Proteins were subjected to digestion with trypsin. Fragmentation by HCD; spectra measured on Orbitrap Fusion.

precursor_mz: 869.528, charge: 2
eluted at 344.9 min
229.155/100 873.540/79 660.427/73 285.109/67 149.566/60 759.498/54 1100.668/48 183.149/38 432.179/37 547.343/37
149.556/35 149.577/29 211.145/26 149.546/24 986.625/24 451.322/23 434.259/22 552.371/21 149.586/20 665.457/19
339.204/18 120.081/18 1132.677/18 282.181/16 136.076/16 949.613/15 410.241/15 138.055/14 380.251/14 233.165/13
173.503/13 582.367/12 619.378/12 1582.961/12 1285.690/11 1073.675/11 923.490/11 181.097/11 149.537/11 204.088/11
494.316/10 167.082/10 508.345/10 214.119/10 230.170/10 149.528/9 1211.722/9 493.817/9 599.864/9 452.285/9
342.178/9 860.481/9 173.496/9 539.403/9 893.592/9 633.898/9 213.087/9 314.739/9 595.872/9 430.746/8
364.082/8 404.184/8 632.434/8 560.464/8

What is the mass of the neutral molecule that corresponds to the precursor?
With 1.00728 as the proton mass, (m/z − 1.00728) × 2 = 1737.041 Da.

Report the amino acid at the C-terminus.
L/I (leucine or isoleucine).

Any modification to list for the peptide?
Yes, it has a TMTpro tag on the N-terminus.

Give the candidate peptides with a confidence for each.
[TMTpro]-ELLVNLNPIAQPL, high, 99%

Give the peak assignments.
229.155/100 [y2] 873.540/79 [b5] 660.427/73 [b3] 285.109/67 [?] 149.566/60 [?] 759.498/54 [b4] 1100.668/48 [b7] 183.149/38 [?] 432.179/37 [?] 547.343/37 [b2]
149.556/35 [?] 149.577/29 [?] 211.145/26 [y2-H2O] 149.546/24 [?] 986.625/24 [b6] 451.322/23 [?] 434.259/22 [b1] 552.371/21 [?] 149.586/20 [?] 665.457/19 [?]
339.204/18 [y3-H2O] 120.081/18 [?] 1132.677/18 [?] 282.181/16 [internal-PIA] 136.076/16 [?] 949.613/15 [?] 410.241/15 [y4-H2O] 138.055/14 [?] 380.251/14 [?] 233.165/13 [?]
173.503/13 [?] 582.367/12 [?] 619.378/12 [?] 1582.961/12 [?] 1285.690/11 [?] 1073.675/11 [?] 923.490/11 [?] 181.097/11 [?] 149.537/11 [?] 204.088/11 [?]
494.316/10 [?] 167.082/10 [?] 508.345/10 [?] 214.119/10 [?] 230.170/10 [?] 149.528/9 [?] 1211.722/9 [?] 493.817/9 [?] 599.864/9 [?] 452.285/9 [?]
342.178/9 [internal-NLN] 860.481/9 [?] 173.496/9 [?] 539.403/9 [?] 893.592/9 [?] 633.898/9 [?] 213.087/9 [?] 314.739/9 [?] 595.872/9 [?] 430.746/8 [?]
364.082/8 [?] 404.184/8 [?] 632.434/8 [a3] 560.464/8 [?]

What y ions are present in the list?
y2.

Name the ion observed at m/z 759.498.
The peak at m/z 759.498 is the ion b4, which here means the first 4 residues (ELLV), charge 1+.

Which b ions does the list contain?
b1, b2, b3, b4, b5, b6 and b7.

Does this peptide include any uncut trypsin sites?
No.